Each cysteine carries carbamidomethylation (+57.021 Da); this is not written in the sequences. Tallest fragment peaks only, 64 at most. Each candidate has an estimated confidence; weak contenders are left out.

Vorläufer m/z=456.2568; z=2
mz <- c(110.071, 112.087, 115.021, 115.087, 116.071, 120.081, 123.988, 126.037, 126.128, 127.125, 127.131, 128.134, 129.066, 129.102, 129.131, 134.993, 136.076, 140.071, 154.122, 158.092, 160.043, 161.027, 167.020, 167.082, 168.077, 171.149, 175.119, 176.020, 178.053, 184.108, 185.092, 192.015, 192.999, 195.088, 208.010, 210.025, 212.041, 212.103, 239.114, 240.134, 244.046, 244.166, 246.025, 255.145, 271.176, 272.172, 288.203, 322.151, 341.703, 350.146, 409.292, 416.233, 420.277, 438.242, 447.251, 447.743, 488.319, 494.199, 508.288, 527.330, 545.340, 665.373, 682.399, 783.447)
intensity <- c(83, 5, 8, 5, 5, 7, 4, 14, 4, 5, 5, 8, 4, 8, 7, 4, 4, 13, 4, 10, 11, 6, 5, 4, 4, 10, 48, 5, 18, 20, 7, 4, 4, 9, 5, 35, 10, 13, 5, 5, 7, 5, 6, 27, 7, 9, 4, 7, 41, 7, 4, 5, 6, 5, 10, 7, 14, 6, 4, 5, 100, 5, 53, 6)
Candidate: QTHGSLLR (confident, 99%)
Mods: none
Elemental formula: C38H66N14O12
Calculated monoisotopic mass: 910.4985 Da
Bond coverage: 6 of 7
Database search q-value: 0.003
Protein: Basement membrane-specific heparan sulfate proteoglycan core protein (Hspg2, Q05793)
Position in protein: 2292-2299
Observed mass: 910.499 Da
Order not shown by the fragments: S5-L6
Assigned peaks: 110.071 [imm H] | 112.087 [imm R-NH3] | 158.092 [y1-NH3] | 175.119 [y1] | 195.088 [HG internal] | 212.103 [b2-H2O] | 239.114 [TH internal] | 271.176 [y2-NH3] | 288.203 [y2] | 341.703 [y6²⁺] | 350.146 [b3-NH3] | 447.251 [precursor-H2O²⁺] | 447.743 [precursor-NH3²⁺] | 488.319 [y4] | 494.199 [b5-NH3] | 527.330 [y5-H2O] | 545.340 [y5] | 665.373 [y6-NH3] | 682.399 [y6] | 783.447 [y7]

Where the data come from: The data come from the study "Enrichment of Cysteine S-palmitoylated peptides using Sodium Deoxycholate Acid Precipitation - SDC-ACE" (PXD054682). Species in the dataset: Acyrthosiphon pisum and Mus musculus. The sample: material: tissue membrane protein fraction (pooled TMT mix of six tissues); tmt channels: kidney, heart, brain, liver, brown adipose tissue, white adipose tissue (2 replicates each), tissue mixture; extract: SDC-ACE enriched de-palmitoylated peptides; method: TMTpro labelling, high pH RP fractionation, Orbitrap Exploris 480, HCD; fraction: high pH fraction 01. The peptides come from proteins digested with trypsin. These are HCD spectra.